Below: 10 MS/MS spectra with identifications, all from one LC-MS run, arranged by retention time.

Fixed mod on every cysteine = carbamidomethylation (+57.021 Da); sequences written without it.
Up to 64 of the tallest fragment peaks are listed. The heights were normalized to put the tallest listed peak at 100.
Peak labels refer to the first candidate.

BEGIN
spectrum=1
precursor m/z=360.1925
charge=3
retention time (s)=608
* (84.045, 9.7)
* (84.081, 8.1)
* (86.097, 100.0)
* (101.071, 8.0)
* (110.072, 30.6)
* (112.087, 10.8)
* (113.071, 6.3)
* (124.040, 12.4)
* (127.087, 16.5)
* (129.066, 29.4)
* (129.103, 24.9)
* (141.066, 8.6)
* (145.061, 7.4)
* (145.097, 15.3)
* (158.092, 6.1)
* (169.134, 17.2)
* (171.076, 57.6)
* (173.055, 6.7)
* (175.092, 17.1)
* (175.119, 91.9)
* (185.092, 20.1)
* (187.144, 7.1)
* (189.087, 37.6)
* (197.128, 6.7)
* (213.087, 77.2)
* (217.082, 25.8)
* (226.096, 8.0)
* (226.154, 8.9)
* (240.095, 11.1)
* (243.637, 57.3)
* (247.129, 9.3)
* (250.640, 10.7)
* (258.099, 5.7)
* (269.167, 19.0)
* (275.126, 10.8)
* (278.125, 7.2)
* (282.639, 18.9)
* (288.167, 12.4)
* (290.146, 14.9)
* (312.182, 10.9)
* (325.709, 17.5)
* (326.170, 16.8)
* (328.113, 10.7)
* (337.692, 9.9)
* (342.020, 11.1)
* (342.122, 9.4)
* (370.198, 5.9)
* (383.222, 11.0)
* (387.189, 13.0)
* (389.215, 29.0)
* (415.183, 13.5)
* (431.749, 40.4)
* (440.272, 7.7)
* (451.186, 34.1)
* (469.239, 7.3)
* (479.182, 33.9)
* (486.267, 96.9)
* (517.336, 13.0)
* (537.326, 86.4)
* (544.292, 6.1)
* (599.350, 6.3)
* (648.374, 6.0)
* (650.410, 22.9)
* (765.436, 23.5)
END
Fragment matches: 175.12 [y1 +R]; 440.27 [y3 +KH]; 537.33 [y4 +P]; 269.17 [y4^2]; 650.41 [y5 +L]; 325.71 [y5^2]; 765.44 [y6 +D]; 383.22 [y6^2]; 431.75 [y7^2 +P]; 288.17 [y7^3]; 217.08 [b2 +TD]; 158.09 [y1-NH3]; 189.09 [a2]; 326.17 [internal PDL]; 328.11 [internal DPD]; 84.08 [imm K-NH3]; 86.10 [imm L/I]; 110.07 [imm H]; 112.09 [imm R-NH3]
Candidate: TDPDLPKHR (99%)

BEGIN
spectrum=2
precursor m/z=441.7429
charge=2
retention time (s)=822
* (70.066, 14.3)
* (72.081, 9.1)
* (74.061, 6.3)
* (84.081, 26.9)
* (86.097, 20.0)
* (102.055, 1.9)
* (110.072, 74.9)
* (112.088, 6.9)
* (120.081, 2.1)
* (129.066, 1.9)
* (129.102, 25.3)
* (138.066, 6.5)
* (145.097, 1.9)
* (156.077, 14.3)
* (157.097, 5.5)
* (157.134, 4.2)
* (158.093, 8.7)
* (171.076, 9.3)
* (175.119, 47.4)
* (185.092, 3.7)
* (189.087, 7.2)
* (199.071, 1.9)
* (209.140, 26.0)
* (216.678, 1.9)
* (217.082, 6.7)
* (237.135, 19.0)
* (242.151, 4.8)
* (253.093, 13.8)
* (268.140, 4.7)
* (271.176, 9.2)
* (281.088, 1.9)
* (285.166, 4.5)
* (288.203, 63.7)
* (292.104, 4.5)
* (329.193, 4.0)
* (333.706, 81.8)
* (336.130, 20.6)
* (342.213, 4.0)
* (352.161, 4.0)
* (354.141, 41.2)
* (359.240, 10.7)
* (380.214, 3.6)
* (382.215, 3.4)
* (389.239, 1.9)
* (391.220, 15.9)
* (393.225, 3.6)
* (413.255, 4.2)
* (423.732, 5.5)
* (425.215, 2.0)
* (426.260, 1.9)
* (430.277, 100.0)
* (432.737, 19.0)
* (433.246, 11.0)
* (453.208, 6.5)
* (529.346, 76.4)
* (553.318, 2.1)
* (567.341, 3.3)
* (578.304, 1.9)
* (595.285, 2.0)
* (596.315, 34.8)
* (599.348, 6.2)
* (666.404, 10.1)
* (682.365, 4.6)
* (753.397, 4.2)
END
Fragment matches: 175.12 [y1 +R]; 288.20 [y2 +L]; 359.24 [y3 +A]; 430.28 [y4 +A]; 529.35 [y5 +V]; 666.40 [y6 +H]; 333.71 [y6^2]; 391.22 [y7^2 +D]; 217.08 [b2 +TD]; 354.14 [b3 +H]; 453.21 [b4 +V]; 595.29 [b6 +AA]; 158.09 [y1-NH3]; 271.18 [y2-NH3]; 342.21 [y3-NH3]; 413.26 [y4-NH3]; 382.22 [y7-H2O^2]; 199.07 [b2-H2O]; 336.13 [b3-H2O]; 74.06 [a1]; 189.09 [a2]; 425.22 [a4]; 432.74 [precursor-H2O^2]; 209.14 [internal HV-CO]; 237.14 [internal HV]; 242.15 [internal VAA]; 253.09 [internal DH]; 352.16 [internal DHV]; 72.08 [imm V]; 86.10 [imm L/I]; 110.07 [imm H]; 112.09 [imm R-NH3]
Candidate: TDHVAALR (99%)

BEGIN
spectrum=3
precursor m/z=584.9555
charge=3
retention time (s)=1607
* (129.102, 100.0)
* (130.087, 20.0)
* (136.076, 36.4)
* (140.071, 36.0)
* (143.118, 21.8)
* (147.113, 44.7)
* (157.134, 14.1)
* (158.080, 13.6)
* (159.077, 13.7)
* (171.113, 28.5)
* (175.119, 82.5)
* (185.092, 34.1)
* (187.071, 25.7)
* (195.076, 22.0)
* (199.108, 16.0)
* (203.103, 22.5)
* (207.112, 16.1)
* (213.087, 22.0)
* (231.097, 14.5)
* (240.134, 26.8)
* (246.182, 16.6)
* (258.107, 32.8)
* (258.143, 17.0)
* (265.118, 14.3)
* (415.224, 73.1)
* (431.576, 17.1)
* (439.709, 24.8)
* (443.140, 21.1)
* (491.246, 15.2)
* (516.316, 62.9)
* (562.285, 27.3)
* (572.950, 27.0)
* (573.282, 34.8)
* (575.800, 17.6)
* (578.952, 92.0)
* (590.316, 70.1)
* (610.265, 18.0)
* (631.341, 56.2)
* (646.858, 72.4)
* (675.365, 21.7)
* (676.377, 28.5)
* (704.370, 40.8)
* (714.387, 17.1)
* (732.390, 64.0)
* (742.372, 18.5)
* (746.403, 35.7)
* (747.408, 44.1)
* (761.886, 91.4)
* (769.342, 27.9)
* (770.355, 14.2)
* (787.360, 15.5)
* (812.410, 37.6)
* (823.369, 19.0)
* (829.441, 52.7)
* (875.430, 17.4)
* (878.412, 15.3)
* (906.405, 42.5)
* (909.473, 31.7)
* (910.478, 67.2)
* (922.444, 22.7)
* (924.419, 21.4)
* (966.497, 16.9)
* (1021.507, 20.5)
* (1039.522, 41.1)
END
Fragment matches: 175.12 [y1 +R]; 516.32 [y4 +LVE]; 631.34 [y5 +D]; 732.39 [y6 +T]; 829.44 [y7 +P]; 415.22 [y7^2]; 966.50 [y8 +H]; 590.32 [y10^2 +GR]; 646.86 [y11^2 +L]; 704.37 [y12^2 +D]; 761.89 [y13^2 +D]; 812.41 [y14^2 +T]; 231.10 [b2 +ET]; 787.36 [b7]; 924.42 [b8 +H]; 213.09 [b2-H2O]; 443.14 [b4-H2O]; 769.34 [b7-H2O]; 906.41 [b8-H2O]; 610.27 [b11-H2O^2]; 203.10 [a2]; 578.95 [precursor-H2O^3]; 143.12 [internal LG-CO]; 171.11 [internal LG]; 199.11 [internal PT]
Candidate: ETDDLGRHPTDLVER (99%)

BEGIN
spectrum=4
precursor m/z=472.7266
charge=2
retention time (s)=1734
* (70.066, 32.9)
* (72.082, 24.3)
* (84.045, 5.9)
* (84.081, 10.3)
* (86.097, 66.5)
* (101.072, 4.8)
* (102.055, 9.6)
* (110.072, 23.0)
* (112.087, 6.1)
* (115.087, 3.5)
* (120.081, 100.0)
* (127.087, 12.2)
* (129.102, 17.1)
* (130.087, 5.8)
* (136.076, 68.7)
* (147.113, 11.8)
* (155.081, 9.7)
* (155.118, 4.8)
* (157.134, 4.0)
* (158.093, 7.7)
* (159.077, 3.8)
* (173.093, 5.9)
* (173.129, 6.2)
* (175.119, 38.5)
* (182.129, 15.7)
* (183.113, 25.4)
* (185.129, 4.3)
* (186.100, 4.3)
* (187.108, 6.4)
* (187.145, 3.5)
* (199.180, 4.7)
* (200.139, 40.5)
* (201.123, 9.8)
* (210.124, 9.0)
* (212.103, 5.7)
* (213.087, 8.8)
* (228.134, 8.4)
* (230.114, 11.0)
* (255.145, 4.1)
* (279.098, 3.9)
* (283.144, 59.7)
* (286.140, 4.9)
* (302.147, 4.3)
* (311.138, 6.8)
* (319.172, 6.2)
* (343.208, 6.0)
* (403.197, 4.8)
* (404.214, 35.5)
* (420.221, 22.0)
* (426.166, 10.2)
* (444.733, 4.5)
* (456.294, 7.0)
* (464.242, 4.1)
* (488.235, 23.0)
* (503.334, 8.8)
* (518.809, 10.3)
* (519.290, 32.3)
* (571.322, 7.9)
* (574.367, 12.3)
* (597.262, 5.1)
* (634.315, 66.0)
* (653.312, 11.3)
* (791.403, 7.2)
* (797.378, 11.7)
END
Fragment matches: 175.12 [y1 +R]; 319.17 [y3 +SG]; 420.22 [y4 +T]; 519.29 [y5 +V]; 634.32 [y6 +D]; 797.38 [y7 +Y]; 311.14 [b2 +FY]; 426.17 [b3 +D]; 158.09 [y1-NH3]; 302.15 [y3-NH3]; 403.20 [y4-NH3]; 283.14 [a2]; 173.13 [internal VT-CO]; 183.11 [internal VT-H2O]; 201.12 [internal VT]; 279.10 [internal YD]; 72.08 [imm V]; 112.09 [imm R-NH3]; 120.08 [imm F]; 136.08 [imm Y]
Candidate: FYDVTSGR (99%)
Further peaks fit a co-eluting peptide: GPGYDLPAR (2+, m/z 473.24): 155.08 [b2]; 212.10 [b3]; 343.21 [y3]; 456.29 [y4]; 571.32 [y5]; 791.40 [y7]

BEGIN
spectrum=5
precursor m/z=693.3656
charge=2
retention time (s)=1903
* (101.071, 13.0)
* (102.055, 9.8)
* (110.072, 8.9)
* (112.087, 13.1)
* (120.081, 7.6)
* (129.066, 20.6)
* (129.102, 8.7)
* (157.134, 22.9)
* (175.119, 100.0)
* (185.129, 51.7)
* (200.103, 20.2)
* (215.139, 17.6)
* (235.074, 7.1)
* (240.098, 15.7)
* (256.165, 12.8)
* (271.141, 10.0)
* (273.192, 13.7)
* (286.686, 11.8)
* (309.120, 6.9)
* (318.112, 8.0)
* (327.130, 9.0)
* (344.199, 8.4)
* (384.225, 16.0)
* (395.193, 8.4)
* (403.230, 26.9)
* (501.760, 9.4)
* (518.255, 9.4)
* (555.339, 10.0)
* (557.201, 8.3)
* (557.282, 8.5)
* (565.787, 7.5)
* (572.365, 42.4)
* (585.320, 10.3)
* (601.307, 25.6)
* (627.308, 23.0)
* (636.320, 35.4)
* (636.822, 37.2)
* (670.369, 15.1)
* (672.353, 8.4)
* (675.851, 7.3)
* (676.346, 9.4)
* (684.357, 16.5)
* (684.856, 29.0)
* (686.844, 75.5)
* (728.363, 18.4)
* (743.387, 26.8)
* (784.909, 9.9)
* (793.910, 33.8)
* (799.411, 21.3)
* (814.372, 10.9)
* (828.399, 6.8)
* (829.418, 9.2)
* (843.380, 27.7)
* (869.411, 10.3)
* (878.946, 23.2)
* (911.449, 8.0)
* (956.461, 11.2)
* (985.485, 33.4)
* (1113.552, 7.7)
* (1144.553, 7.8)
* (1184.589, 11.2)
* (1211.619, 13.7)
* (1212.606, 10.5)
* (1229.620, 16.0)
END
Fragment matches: 175.12 [y1 +R]; 572.37 [y4 +IQR]; 344.20 [y5^2 +D]; 501.76 [y7^2 +WE]; 565.79 [y8^2 +Q]; 601.31 [y9^2 +A]; 636.82 [y10^2 +A]; 185.13 [b2 +LA]; 256.17 [b3 +A]; 384.23 [b4 +Q]; 814.37 [b7 +WED]; 1211.62 [b10 +IQR]; 555.34 [y4-NH3]; 670.37 [y5-NH3]; 799.41 [y6-NH3]; 985.49 [y7-NH3]; 1113.55 [y8-NH3]; 557.28 [y8-NH3^2]; 1184.59 [y9-NH3]; 157.13 [a2]; 684.36 [precursor-H2O^2]; 684.86 [precursor-NH3^2]; 200.10 [internal AQ]; 271.14 [internal AAQ]; 101.07 [imm Q]; 102.06 [imm E]; 112.09 [imm R-NH3]
Candidate: LAAQWEDIQRR (99%)
Further peaks fit a co-eluting peptide: ELSTIDTPPEER (2+, m/z 693.84): 627.31 [y5]; 728.36 [y6]; 843.38 [y7]; 1144.55 [y10]

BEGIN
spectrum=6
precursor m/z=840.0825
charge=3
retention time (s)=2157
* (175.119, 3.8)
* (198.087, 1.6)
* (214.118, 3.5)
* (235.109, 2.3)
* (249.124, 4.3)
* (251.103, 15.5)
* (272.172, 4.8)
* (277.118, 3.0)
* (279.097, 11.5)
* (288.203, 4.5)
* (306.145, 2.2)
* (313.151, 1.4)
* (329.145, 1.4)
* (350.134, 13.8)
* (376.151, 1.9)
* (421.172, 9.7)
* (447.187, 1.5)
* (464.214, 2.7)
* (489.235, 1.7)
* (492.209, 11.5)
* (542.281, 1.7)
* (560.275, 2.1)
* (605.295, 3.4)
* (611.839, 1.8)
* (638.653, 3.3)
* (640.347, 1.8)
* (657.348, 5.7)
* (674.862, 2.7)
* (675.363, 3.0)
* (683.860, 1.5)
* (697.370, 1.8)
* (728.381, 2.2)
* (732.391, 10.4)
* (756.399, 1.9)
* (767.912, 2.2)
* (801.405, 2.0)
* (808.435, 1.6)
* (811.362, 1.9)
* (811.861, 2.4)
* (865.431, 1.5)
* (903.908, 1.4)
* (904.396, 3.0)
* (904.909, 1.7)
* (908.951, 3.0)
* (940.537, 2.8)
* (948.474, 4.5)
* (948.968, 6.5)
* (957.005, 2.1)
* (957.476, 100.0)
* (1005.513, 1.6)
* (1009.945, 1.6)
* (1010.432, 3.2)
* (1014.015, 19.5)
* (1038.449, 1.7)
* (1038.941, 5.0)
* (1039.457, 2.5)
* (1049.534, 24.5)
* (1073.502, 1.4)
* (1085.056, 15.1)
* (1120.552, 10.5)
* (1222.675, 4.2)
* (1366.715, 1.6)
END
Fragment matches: 175.12 [y1 +R]; 801.41 [y16^2]; 865.43 [y17^2 +Q]; 908.95 [y18^2 +S]; 957.48 [y19^2 +P]; 1014.02 [y20^2 +L]; 1049.53 [y21^2 +A]; 1085.06 [y22^2 +A]; 279.10 [b2 +DY]; 350.13 [b3 +A]; 421.17 [b4 +A]; 492.21 [b5 +A]; 605.30 [b6 +L]; 697.37 [y7-NH3]; 948.47 [y19-H2O^2]; 948.97 [y19-NH3^2]; 1005.51 [y20-NH3^2]; 251.10 [a2]; 464.21 [a5]; 214.12 [internal AAA]; 235.11 [internal YA]; 306.15 [internal YAA]; 313.15 [internal PSQ]
Candidate: DYAAALPSQASEVSQASQPAGGTRR (90%)

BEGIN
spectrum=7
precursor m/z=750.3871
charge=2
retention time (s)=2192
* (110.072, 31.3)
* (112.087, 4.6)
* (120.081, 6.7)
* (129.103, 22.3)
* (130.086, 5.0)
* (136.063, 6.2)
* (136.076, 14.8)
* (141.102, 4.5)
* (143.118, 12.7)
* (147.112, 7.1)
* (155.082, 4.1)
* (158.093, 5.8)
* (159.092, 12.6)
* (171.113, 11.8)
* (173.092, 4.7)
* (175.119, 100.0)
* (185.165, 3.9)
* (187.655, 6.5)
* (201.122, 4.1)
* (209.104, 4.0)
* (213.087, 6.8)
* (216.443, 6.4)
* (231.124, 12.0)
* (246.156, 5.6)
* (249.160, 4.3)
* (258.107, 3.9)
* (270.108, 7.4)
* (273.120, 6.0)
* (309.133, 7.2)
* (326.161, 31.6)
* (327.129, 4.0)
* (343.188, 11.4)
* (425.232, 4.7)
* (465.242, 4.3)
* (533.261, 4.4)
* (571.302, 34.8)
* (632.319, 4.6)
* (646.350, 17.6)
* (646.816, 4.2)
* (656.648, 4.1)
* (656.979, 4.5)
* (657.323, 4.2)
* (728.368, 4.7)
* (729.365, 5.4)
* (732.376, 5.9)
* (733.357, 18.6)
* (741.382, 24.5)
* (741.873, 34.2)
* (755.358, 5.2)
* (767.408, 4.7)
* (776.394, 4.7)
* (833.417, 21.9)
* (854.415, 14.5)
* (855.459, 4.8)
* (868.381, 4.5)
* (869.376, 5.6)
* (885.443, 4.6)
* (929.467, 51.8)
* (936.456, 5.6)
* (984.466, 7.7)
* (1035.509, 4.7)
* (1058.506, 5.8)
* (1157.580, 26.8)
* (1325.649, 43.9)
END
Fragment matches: 175.12 [y1 +R]; 646.35 [y6]; 929.47 [y9 +PGE]; 465.24 [y9^2]; 1058.51 [y10 +E]; 1157.58 [y11 +V]; 343.19 [b2 +WR]; 571.30 [b4 +VE]; 854.42 [b7 +PGE]; 1325.65 [b12]; 158.09 [y1-NH3]; 273.12 [y2-NH3]; 326.16 [b2-NH3]; 425.23 [b3-NH3]; 741.38 [precursor-H2O^2]; 741.87 [precursor-NH3^2]; 155.08 [internal PG]; 173.09 [internal TA]; 258.11 [internal AAD]; 112.09 [imm R-NH3]; 159.09 [imm W]
Candidate: WRVEPGELTAADR (99%)

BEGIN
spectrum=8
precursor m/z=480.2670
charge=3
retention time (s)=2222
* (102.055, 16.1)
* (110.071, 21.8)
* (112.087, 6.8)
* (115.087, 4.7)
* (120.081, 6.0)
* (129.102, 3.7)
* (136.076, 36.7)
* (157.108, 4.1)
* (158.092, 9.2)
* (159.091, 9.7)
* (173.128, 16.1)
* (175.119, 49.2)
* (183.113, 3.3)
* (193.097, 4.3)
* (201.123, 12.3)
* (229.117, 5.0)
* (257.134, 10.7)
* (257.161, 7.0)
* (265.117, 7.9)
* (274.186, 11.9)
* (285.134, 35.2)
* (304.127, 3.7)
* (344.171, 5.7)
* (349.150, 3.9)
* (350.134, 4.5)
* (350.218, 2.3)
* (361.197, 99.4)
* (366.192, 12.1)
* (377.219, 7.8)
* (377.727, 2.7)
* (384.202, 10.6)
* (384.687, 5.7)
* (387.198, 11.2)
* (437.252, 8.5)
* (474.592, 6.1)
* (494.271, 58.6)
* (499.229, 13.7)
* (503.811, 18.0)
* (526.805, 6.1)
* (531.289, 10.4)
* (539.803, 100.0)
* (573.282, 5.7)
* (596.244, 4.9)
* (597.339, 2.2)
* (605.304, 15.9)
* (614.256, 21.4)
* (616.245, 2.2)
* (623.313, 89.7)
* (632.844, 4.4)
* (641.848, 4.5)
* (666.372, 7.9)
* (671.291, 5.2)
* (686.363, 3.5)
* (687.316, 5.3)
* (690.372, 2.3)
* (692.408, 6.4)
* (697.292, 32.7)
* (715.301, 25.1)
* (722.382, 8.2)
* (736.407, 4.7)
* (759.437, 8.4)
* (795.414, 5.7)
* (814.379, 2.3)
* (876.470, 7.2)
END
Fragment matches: 175.12 [y1 +R]; 361.20 [y2 +W]; 573.28 [y4 +PD]; 686.36 [y5 +L]; 526.81 [y8^2 +PLR]; 641.85 [y10^2 +TE]; 387.20 [b3 +RTE]; 597.34 [b5 +PL]; 377.22 [b6^2 +R]; 539.80 [b9^2 +LPD]; 632.84 [b10^2 +W]; 157.11 [y1-H2O]; 158.09 [y1-NH3]; 344.17 [y2-NH3]; 736.41 [b6-NH3]; 531.29 [b9-NH3^2]; 474.59 [precursor-NH3^3]; 692.41 [internal PLRLPD]; 102.06 [imm E]; 112.09 [imm R-NH3]; 159.09 [imm W]
Candidate: RTEPLRLPDWR (99%)

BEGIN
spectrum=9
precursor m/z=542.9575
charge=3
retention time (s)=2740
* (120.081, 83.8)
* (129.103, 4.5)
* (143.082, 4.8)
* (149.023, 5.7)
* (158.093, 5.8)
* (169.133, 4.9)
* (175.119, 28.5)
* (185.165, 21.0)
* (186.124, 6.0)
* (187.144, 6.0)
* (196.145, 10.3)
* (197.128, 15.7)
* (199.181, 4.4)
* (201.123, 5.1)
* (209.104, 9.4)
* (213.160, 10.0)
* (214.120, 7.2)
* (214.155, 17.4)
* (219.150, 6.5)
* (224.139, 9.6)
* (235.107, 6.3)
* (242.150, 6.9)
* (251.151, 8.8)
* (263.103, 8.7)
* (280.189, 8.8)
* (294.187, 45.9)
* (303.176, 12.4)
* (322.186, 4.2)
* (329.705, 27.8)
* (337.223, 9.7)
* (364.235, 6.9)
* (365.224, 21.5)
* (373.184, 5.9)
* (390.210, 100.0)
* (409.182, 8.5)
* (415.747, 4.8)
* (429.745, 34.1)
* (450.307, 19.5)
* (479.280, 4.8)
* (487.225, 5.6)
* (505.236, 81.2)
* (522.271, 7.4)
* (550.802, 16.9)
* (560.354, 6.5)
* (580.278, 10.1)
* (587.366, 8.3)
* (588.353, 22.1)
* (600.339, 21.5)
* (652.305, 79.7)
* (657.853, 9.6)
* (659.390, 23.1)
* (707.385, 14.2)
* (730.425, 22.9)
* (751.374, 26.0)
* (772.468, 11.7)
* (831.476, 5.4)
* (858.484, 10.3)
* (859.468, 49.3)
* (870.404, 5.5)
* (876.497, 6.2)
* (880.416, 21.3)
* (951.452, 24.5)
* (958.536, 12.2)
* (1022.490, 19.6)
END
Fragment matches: 175.12 [y1 +R]; 303.18 [y3 +GA]; 390.21 [y4 +S]; 505.24 [y5 +D]; 652.31 [y6 +F]; 751.37 [y7 +V]; 880.42 [y8 +E]; 951.45 [y9 +A]; 1022.49 [y10 +A]; 580.28 [y11^2 +H]; 242.15 [b2 +QL]; 876.50 [b8]; 158.09 [y1-NH3]; 373.18 [y4-NH3]; 487.23 [y5-H2O]; 224.14 [b2-H2O]; 337.22 [b3-H2O]; 450.31 [b4-H2O]; 587.37 [b5-H2O]; 588.35 [b5-NH3]; 294.19 [b5-H2O^2]; 659.39 [b6-NH3]; 329.71 [b6-H2O^2]; 730.43 [b7-NH3]; 365.22 [b7-H2O^2]; 858.48 [b8-H2O]; 859.47 [b8-NH3]; 429.75 [b8-H2O^2]; 958.54 [b9-NH3]; 479.28 [b9-H2O^2]; 214.16 [a2]; 143.08 [internal AA]; 209.10 [internal HA]; 235.11 [internal FD-CO]; 251.15 [internal LH]; 263.10 [internal FD]; 322.19 [internal LHA]; 364.24 [internal ILH]; 409.18 [internal HAAE]; 120.08 [imm F]
Candidate: QLILHAAEVFDSGAR (99%)

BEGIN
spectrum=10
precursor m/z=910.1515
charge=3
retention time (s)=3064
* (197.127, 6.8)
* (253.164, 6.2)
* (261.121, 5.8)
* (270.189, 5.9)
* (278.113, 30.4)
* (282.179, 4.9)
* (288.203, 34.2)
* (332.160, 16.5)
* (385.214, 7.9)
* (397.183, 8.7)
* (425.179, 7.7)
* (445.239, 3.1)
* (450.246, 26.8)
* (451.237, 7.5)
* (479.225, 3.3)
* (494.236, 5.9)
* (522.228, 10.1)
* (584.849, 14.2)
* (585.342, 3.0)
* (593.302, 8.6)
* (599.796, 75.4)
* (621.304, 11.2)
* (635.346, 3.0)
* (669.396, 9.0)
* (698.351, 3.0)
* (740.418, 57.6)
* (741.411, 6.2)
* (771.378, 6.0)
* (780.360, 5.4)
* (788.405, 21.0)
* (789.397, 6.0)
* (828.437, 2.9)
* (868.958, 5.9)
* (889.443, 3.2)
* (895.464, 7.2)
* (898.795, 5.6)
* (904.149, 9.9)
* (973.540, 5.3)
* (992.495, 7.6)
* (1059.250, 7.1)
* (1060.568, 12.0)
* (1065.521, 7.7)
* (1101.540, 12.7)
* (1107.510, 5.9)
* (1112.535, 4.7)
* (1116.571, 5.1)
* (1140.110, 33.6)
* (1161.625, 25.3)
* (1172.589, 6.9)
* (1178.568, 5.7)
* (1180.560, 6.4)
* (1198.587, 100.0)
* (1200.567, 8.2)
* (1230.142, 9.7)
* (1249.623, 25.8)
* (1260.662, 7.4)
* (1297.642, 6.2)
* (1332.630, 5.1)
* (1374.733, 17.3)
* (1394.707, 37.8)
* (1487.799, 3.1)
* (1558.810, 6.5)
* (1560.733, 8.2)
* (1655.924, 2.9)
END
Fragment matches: 450.25 [y4]; 780.36 [y8]; 1178.57 [y12]; 1249.62 [y13 +A]; 1230.14 [y25^2]; 270.19 [b2 +LR]; 385.21 [b3 +D]; 584.85 [b11^2]; 740.42 [b14^2 +PVD]; 868.96 [b17^2 +AGE]; 1140.11 [b23^2]; 253.16 [b2-NH3]; 904.15 [precursor-H2O^3]
Candidate: LRDLTGATLARPVDAGELVSGADFAGR (90%)
Further peaks fit a co-eluting peptide: GGYFPVPPTDHFTDLR (2+, m/z 909.95): 278.11 [b3]; 288.20 [y2]; 425.18 [b4]; 621.30 [b6]; 788.41 [y6]; 1101.54 [y9]; 1198.59 [y10]; 1394.71 [y12]

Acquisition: Sample species: Frankia alni ACN14a. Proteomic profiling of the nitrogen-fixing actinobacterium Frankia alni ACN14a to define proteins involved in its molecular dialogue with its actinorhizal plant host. Conditions of this sample: strain: ACN14a. Cleaved with trypsin. Acquired on Q Exactive.